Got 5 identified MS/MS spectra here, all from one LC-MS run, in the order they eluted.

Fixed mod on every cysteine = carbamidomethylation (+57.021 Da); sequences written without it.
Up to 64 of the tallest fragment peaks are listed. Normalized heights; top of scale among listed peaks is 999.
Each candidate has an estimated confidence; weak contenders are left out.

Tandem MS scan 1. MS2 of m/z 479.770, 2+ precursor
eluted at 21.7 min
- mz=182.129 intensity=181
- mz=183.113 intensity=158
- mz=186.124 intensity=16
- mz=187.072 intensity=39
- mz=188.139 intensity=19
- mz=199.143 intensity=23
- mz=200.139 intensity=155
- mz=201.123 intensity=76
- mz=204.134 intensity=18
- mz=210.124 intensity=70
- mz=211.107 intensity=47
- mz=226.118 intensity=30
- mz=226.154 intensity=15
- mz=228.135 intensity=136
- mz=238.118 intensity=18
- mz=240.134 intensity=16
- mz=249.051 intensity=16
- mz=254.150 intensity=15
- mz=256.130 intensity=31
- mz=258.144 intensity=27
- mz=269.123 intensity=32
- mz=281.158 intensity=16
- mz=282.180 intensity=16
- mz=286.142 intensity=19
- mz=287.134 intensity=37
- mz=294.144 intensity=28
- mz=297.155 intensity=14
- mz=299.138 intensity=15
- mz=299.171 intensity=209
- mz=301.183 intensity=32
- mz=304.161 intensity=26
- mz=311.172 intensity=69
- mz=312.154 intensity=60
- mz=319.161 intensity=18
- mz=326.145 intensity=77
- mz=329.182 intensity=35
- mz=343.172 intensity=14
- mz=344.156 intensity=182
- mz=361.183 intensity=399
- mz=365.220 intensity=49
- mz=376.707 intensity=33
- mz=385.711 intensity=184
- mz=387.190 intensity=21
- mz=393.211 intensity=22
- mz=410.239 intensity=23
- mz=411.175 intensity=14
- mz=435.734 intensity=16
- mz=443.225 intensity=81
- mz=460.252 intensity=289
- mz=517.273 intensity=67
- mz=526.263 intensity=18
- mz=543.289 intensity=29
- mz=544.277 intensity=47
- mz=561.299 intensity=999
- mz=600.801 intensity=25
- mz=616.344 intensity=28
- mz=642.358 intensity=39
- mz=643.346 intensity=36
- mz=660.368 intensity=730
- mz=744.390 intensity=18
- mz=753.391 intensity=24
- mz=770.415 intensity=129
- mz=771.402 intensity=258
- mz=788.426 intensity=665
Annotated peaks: 304.16 (y2 +ER); 361.18 (y3 +G); 460.25 (y4 +V); 561.30 (y5 +T); 660.37 (y6 +V); 788.43 (y7 +Q); 299.17 (b3 +AVQ); 287.13 (y2-NH3); 343.17 (y3-H2O); 344.16 (y3-NH3); 443.23 (y4-NH3); 543.29 (y5-H2O); 544.28 (y5-NH3); 642.36 (y6-H2O); 643.35 (y6-NH3); 770.42 (y7-H2O); 771.40 (y7-NH3); 385.71 (y7-H2O++); 435.73 (y8-NH3++); 183.11 (int. VT-H2O); 187.07 (int. GE); 200.14 (int. VQ-CO); 201.12 (int. VT); 228.14 (int. VQ); 240.13 (int. TVG-H2O); 258.14 (int. TVG); 286.14 (int. VGE); 311.17 (int. QVT-H2O); 329.18 (int. QVT); 387.19 (int. TVGE)
Possible identities:
- AVQVTVGER - 99%
PTMs: none
Elemental formula: C40H71N13O14
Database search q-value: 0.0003

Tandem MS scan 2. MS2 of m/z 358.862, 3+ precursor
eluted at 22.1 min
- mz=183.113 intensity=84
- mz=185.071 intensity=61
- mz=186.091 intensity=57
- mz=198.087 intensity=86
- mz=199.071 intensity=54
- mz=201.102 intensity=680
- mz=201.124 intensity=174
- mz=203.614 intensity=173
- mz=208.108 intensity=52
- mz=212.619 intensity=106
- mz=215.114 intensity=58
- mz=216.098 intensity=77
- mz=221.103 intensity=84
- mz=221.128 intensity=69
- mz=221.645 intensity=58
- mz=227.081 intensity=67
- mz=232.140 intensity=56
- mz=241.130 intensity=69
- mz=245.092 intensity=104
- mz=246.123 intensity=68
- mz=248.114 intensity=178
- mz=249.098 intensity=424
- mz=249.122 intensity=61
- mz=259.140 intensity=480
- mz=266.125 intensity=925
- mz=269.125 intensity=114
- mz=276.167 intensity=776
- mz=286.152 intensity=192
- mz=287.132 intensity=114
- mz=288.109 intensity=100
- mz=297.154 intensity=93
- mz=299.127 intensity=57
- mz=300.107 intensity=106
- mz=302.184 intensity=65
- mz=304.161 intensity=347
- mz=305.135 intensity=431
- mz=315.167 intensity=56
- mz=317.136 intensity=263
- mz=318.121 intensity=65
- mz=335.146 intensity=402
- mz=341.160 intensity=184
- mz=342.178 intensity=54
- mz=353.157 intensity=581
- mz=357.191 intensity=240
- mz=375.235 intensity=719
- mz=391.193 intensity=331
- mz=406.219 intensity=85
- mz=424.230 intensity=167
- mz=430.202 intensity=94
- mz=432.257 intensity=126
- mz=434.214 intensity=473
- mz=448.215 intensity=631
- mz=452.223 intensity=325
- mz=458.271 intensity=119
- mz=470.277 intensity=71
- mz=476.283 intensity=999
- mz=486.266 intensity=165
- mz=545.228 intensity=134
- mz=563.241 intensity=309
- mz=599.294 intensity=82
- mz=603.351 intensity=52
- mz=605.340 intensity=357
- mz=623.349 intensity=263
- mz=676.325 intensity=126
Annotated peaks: 276.17 (y2 +TR); 375.24 (y3 +V); 476.28 (y4 +T); 623.35 (y5 +F); 266.13 (b2 +HQ); 353.16 (b3 +S); 452.22 (b4 +V); 599.29 (b5 +F); 259.14 (y2-NH3); 458.27 (y4-H2O); 605.34 (y5-H2O); 248.11 (b2-H2O); 249.10 (b2-NH3); 335.15 (b3-H2O); 434.21 (b4-H2O); 424.23 (a4); 183.11 (int. TV-H2O); 198.09 (int. QS-H2O); 201.12 (int. TV); 216.10 (int. QS); 221.13 (int. FT-CO); 249.12 (int. FT); 297.15 (int. QSV-H2O); 315.17 (int. QSV)
Possible identities:
- HQSVFTVTR - 99%
PTMs: none
Elemental formula: C47H75N15O14
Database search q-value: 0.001

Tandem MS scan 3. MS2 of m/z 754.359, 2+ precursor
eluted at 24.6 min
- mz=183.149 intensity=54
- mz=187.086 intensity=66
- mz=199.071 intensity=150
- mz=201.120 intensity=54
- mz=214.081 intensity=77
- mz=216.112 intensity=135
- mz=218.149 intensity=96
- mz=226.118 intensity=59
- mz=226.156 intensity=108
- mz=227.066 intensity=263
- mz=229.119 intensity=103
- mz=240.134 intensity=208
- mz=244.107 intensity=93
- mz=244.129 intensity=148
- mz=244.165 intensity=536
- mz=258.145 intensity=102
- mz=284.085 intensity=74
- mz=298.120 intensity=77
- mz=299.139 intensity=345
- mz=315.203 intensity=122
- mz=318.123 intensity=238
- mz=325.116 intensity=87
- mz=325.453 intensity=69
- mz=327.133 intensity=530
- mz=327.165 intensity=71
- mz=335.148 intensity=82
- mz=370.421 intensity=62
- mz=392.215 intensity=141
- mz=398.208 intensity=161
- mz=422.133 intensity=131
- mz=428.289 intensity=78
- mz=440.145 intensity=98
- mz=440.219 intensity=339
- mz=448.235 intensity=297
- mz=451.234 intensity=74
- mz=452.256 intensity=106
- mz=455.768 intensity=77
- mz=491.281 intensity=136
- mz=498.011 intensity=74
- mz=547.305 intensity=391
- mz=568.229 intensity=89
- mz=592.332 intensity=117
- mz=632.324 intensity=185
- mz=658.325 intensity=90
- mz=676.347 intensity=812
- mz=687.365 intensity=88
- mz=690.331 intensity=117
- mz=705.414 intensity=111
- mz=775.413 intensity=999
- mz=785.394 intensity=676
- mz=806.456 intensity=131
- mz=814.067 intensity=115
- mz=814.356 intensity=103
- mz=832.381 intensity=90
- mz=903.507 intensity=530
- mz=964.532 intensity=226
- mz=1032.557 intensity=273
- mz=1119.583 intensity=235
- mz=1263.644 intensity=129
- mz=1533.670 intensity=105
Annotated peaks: 335.15 (y2 +CR); 448.24 (y3 +L); 547.31 (y4 +V); 676.35 (y5 +E); 775.41 (y6 +V); 903.51 (y7 +K); 452.26 (y7++); 1032.56 (y8 +E); 1119.58 (y9 +S); 1263.64 (y11 +GS); 632.32 (y11++); 832.38 (b8); 318.12 (y2-NH3); 658.33 (y5-H2O); 227.07 (b2-H2O); 284.09 (b3-H2O); 814.36 (b8-H2O); 229.12 (int. VE); 240.13 (int. EK-H2O); 258.15 (int. EK)
Possible identities:
- EDGSSEKVEVLCR - 99%
PTMs: only the fixed ones
Elemental formula: C60H102N18O25S
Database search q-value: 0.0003

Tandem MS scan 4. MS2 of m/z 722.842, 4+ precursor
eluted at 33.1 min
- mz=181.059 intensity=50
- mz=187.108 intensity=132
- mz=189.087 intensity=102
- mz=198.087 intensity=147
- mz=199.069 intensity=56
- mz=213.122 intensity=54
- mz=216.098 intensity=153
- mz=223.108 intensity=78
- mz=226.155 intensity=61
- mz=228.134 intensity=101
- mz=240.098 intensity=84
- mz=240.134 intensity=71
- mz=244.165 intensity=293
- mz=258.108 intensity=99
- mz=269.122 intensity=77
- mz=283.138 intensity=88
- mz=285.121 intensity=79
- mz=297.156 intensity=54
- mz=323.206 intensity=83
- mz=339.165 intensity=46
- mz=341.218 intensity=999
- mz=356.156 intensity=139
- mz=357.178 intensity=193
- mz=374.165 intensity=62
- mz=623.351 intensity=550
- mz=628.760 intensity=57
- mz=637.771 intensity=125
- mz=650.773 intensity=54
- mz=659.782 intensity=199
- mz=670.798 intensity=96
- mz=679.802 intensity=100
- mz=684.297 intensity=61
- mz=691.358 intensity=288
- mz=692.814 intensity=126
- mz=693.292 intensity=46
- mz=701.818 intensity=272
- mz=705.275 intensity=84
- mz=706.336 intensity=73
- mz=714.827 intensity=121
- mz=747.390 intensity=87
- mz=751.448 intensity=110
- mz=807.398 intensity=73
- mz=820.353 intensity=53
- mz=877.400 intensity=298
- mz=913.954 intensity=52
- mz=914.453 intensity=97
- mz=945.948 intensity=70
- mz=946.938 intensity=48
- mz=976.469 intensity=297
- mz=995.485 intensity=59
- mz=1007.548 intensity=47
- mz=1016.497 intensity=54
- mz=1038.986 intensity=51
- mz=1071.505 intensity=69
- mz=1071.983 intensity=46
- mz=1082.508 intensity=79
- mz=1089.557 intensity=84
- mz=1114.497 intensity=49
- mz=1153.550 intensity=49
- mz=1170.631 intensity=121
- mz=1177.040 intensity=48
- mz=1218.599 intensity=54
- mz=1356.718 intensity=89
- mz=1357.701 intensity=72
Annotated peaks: 244.17 (y2 +PK); 341.22 (y3 +P); 623.35 (y6 +PGQ); 751.45 (y7 +K); 1007.55 (y9 +QQ); 1170.63 (y10 +Y); 1356.72 (y11 +W); 747.39 (y12++ +H); 945.95 (y15++ +SYM(ox)); 1114.50 (y18++ +SSY); 374.17 (b4); 226.16 (y2-H2O); 323.21 (y3-H2O); 913.95 (y15-CH4SO++); 1082.51 (y18-CH4SO++); 269.12 (b3-H2O); 356.16 (b4-H2O); 283.14 (int. PGQ); 914.45 (y15-CH4SO++ isotope)
Possible identities:
- ASQSVSTSSYSYM(ox)HWYQQKPGQPPK - 90%
PTMs: oxidation on M13
Elemental formula: C128H186N34O41S
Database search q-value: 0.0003

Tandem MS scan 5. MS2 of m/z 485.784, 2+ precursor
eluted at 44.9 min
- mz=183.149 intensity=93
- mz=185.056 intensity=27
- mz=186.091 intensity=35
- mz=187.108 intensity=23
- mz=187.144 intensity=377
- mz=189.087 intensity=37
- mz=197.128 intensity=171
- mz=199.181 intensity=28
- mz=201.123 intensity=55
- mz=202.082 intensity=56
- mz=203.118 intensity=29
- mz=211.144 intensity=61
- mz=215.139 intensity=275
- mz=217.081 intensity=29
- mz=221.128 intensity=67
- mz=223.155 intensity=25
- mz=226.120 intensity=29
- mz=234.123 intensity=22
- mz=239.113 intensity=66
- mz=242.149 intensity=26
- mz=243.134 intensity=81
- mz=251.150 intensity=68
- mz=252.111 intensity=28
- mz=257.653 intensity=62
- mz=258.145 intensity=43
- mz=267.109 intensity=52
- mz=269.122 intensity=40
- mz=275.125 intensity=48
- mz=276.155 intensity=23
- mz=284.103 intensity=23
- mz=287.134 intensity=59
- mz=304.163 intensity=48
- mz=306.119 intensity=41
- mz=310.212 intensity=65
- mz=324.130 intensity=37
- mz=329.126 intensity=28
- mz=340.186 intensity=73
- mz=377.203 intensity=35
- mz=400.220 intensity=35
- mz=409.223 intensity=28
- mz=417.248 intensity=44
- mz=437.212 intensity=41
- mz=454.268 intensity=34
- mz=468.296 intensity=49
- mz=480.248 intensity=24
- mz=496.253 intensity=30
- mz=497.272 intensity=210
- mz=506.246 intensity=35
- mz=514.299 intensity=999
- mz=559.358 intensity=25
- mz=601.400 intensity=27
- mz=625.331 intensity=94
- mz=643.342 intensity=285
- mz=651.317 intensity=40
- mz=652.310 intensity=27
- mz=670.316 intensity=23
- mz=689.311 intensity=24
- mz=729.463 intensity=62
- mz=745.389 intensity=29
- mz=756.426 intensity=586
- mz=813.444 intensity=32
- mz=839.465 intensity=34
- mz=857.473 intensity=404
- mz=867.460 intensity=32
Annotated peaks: 304.16 (y2 +ER); 417.25 (y3 +L); 514.30 (y4 +P); 257.65 (y4++); 643.34 (y5 +E); 756.43 (y6 +L); 857.47 (y7 +T); 215.14 (b2 +IT); 287.13 (y2-NH3); 400.22 (y3-NH3); 497.27 (y4-NH3); 625.33 (y5-H2O); 839.47 (y7-H2O); 197.13 (b2-H2O); 310.21 (b3-H2O); 187.14 (a2); 183.15 (int. PL-CO); 211.14 (int. PL); 243.13 (int. LE); 340.19 (int. LEP)
Possible identities:
- ITLEPLER - 99%
PTMs: none
Elemental formula: C43H75N11O14
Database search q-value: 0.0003

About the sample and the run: Proteins were cut into peptides with trypsin. The instrument was Q Exactive, and the fragmentation method was HCD.